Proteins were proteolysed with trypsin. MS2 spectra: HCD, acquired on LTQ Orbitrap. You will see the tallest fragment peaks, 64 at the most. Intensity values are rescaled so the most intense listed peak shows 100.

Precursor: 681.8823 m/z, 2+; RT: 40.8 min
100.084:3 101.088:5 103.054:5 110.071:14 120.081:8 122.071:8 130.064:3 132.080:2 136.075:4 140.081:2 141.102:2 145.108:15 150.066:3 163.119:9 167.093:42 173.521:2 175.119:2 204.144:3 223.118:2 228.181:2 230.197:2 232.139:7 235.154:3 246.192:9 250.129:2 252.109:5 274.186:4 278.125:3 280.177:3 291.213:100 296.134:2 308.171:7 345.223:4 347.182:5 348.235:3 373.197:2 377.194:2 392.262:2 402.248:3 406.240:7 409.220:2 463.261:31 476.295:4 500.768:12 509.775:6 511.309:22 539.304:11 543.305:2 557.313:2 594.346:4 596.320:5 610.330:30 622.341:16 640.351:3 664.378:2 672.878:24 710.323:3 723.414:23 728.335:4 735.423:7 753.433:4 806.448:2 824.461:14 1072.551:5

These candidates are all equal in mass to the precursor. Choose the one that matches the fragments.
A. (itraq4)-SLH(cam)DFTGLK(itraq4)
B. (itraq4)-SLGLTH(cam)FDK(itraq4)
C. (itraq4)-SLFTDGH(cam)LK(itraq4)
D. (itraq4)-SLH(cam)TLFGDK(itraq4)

D fits best.

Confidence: highly likely
Peak annotations: Imm-H at 110.071, Imm-F at 120.081, tag ion at 145.108, a1 at 204.144, b1 at 232.139, y1-NH3 at 274.186, int H(cam)T-H2O at 278.125, int LH(cam)-CO at 280.177, y1 at 291.213, int H(cam)T at 296.134, int LH(cam) at 308.171, b2 at 345.223, y2 at 406.240, int LH(cam)T at 409.220, y3 at 463.261, y7-H2O 2+ at 500.768, y7 2+ at 509.775, a3 at 511.309, b3 at 539.304, y8-H2O 2+ at 557.313, y4 at 610.330, b4-H2O at 622.341, b4 at 640.351, parent-H2O 2+ at 672.878, y5 at 723.414, b5-H2O at 735.423, b5 at 753.433, y6-H2O at 806.448, y6 at 824.461, b8 at 1072.551